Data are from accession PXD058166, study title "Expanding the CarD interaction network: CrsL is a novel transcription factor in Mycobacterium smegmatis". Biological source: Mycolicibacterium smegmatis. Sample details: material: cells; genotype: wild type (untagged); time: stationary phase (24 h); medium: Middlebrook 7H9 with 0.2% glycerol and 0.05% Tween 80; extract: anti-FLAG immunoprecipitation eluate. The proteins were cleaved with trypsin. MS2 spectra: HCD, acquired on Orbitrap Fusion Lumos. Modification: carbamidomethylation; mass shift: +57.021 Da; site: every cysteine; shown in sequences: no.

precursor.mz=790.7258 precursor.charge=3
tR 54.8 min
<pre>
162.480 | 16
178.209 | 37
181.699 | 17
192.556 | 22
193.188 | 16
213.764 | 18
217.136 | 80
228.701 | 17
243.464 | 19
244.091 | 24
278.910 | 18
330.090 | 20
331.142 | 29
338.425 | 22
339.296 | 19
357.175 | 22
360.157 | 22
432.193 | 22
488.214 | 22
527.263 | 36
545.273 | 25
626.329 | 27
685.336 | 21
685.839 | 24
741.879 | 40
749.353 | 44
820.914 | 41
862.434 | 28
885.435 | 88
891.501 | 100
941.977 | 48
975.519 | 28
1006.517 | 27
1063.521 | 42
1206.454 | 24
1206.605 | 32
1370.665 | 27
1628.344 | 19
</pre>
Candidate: MLDQIESALYAEDPKFASSVR, 0.99
Molecular formula: C104H164N26O35S | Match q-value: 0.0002 | Precursor neutral mass: 2369.156 Da
Fragment assignments:
217.136  a2
244.091  internal DQ
357.175  internal LDQ
360.157  b3
488.214  b4
685.336  y12 2+
685.839  y12 2+ isotope
741.879  y13 2+
820.914  y15 2+
885.435  y16 2+
891.501  y8
941.977  y17 2+
1063.521  y19 2+
1206.605  y11